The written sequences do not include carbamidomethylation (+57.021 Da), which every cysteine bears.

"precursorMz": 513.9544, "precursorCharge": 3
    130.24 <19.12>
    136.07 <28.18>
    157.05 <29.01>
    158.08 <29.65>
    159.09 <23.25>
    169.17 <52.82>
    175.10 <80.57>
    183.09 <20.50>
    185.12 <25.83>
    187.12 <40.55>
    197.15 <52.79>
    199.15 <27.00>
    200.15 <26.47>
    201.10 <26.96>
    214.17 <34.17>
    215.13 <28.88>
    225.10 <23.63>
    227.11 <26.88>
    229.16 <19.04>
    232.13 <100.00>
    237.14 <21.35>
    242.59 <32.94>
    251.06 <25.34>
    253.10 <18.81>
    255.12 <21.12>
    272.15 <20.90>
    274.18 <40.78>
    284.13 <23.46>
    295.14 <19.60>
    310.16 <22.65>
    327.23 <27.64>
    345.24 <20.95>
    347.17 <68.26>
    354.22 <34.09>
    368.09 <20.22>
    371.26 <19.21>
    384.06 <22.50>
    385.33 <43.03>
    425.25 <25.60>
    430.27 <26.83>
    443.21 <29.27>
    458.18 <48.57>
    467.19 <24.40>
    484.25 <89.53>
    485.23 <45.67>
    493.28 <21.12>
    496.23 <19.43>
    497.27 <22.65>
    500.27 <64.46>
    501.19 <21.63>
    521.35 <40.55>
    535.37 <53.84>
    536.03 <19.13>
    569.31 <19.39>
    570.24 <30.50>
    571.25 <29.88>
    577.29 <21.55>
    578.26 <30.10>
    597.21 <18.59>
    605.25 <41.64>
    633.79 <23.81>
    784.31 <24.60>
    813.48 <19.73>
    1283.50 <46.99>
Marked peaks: 175.10 y1+ | 274.18 y2+ | 500.27 y4+ | 578.26 y10++ | 136.07 b2++ | 385.33 b3+ | 484.25 b4+ | 242.59 b4++ | 813.48 b7+ | 633.79 b11++ | 157.05 y1-H2O+ | 158.08 y1-NH3+ | 253.10 b2-NH3+ | 368.09 b3-NH3+ | 467.19 b4-NH3+ | 569.31 b10++ or y10-H2O++ | 501.19 y4+ isotope
Proposed sequence: RIDVLTDNLPEVR (secure)
Modified residues: none
Share of listed intensity explained: 30%
Bonds covered: 7 of 12
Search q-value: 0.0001
Species: Escherichia coli
Neutral mass: 1538.841 Da
Order taken from the database: R1-I2, L5-D7, N8-L9, P10-E11

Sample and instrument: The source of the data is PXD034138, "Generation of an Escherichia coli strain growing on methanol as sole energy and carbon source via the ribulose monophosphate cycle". Species sampled: Escherichia coli. Sample conditions: material: cells. Digestion: trypsin. Data acquired on Orbitrap Fusion Lumos. The fragment scans are low resolution (about ±0.5 m/z).